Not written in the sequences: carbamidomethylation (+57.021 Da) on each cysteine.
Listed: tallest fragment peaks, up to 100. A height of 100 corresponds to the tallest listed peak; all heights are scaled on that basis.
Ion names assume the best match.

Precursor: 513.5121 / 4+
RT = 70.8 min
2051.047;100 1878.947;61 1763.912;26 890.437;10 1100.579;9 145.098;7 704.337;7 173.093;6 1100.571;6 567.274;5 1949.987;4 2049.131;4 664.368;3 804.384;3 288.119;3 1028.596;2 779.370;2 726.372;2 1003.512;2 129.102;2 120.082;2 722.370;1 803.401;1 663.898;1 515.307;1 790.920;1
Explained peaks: 567.274 y(4), 704.337 y(5) +H, 803.401 y(6) +V, 890.437 y(7) +S, 1003.512 y(8) +L, 1100.571 y(9) +P, 726.372 y(12)^2 +GFF, 1763.912 y(15) +PSK, 1878.947 y(16) +D, 1949.987 y(17) +A, 173.093 b(2) +TA, 288.119 b(3) +D, 804.384 b(8), 129.102 y(1)-18, 145.098 a(2), 120.082 Imm-F
Hits:
1) TADPSKGFFPLSVHYQEK | 0.99
Chemical formula: C95H139N23O28; Monoisotopic mass: 2050.0160 Da; Intensity explained: 54%; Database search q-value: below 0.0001; Organism: Pseudomonas fluorescens; Precursor neutral mass: 2050.019 Da

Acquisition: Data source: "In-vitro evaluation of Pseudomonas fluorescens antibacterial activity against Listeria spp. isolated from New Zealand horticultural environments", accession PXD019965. Sample species: Pseudomonas fluorescens. Cultures grown 24 h in BHI broth, pelleted; whole-cell lysates urea-denatured, cysteines alkylated with iodoacetamide, trypsin digested; nanoLC-MS/MS on TripleTOF 6600 with information-dependent acquisition, ProteinPilot search against UniProt P. fluorescens. Proteolysis: trypsin. Mass spectrometer: TripleTOF 6600.